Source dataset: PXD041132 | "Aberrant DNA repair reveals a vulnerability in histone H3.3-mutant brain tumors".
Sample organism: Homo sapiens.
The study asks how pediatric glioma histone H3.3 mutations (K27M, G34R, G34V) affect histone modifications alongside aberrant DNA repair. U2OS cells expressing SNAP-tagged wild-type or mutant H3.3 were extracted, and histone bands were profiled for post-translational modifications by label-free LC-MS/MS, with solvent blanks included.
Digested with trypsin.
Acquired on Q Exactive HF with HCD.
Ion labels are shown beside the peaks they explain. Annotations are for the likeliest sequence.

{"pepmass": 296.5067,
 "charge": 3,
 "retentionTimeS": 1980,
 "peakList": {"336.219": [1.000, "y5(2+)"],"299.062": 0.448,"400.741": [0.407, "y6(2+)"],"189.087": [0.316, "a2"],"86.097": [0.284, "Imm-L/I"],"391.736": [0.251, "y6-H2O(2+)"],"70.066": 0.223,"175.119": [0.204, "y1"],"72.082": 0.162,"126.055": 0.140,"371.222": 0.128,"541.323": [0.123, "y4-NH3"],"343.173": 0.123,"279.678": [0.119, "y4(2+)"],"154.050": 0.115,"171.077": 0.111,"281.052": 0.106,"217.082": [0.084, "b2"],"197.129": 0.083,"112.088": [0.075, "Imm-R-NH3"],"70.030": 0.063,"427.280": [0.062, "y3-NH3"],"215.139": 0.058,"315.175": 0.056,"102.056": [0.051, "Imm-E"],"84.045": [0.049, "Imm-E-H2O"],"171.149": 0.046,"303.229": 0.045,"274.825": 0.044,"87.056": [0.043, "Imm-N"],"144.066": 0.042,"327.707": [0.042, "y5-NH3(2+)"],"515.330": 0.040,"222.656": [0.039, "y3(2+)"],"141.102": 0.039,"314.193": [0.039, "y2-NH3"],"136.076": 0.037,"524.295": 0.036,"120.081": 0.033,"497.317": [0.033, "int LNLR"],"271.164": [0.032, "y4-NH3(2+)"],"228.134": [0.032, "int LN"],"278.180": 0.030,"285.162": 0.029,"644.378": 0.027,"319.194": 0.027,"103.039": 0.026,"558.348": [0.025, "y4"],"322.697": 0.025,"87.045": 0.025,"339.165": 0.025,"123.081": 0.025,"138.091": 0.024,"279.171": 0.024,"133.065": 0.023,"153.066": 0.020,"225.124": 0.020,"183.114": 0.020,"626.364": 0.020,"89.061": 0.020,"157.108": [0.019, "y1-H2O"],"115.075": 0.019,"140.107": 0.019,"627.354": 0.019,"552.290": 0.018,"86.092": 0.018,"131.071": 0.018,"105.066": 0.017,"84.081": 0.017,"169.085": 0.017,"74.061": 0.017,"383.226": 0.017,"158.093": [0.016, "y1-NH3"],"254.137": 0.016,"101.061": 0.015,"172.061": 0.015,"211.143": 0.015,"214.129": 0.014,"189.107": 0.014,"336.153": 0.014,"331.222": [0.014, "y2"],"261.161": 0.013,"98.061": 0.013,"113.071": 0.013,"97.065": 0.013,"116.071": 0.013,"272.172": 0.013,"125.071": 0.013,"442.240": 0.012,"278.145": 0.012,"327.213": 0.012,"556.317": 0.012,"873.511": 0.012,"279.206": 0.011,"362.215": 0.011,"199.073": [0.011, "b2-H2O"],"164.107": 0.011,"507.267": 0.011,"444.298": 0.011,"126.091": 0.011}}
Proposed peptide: SELNLRR (near certain)
Formula: C36H66N14O12 | Calculated monoisotopic mass: 886.4985 Da | Error: -0.2 ppm | Intensity explained: 52% | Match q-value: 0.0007 | Source protein: Glucose-6-phosphate isomerase (GPI, P06744) | Location: 22-28 | Protein's organism: Homo sapiens | Precursor neutral mass: 886.498 Da | Order taken from the database: none